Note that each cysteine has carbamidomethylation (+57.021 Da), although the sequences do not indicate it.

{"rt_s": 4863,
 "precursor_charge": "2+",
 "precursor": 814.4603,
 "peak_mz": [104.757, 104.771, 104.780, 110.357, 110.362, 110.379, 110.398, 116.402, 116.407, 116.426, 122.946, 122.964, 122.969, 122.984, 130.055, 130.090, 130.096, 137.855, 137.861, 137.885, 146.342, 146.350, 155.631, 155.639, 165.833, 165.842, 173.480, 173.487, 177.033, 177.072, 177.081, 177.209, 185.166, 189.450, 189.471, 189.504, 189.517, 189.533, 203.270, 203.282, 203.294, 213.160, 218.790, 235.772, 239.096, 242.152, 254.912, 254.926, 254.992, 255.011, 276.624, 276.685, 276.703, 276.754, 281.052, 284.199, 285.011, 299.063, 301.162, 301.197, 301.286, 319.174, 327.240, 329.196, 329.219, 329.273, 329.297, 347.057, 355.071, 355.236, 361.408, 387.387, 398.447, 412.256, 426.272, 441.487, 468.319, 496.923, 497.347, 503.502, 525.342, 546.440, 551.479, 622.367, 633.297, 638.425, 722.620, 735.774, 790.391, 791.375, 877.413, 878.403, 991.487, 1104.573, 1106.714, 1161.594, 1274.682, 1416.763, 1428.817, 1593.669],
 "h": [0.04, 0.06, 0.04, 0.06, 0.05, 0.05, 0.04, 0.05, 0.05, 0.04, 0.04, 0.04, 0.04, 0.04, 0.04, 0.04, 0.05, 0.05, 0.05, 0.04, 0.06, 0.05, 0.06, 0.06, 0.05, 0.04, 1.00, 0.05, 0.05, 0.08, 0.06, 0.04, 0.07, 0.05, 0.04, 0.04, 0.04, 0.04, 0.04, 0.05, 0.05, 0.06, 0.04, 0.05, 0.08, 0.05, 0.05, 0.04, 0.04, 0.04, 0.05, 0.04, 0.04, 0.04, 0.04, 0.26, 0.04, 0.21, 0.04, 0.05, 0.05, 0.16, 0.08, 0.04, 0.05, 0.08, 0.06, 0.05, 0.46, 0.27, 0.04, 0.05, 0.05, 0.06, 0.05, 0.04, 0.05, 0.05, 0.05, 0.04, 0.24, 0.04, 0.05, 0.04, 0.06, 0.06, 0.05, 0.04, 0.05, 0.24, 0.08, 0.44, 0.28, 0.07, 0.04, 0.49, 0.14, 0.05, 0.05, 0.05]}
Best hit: IVAAIGLLSGTGAANSGR
Confidence: high, 99%
Mods: none
Monoisotopic mass: 1626.9053 Da
Cleavages seen: 9 of 17
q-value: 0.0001
Species: Nitratidesulfovibrio vulgaris
Precursor neutral mass: 1626.906 Da
Annotation: a2 at 185.166 | b2 at 213.160 | b3 at 284.199 | y3-H2O at 301.162 | y3 at 319.174 | a4 at 327.240 | b4 at 355.236 | b5 at 468.319 | a6 at 497.347 | b6 at 525.342 | b7 at 638.425 | y9 at 790.391 | y10 at 877.413

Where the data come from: Source species: Nitratidesulfovibrio vulgaris str. Hildenborough. Sample details: strain: Hildenborough DSM 644; material: whole cell pellet; treatment: no sulfamethoxazole; dose: 0 µM; medium: hydrogen, acetate, sulfate; time: day 31, late stationary phase; extract: tryptic digest of crude extract. The digest was prepared with trypsin. Instrument: Orbitrap Fusion (fragmentation by HCD).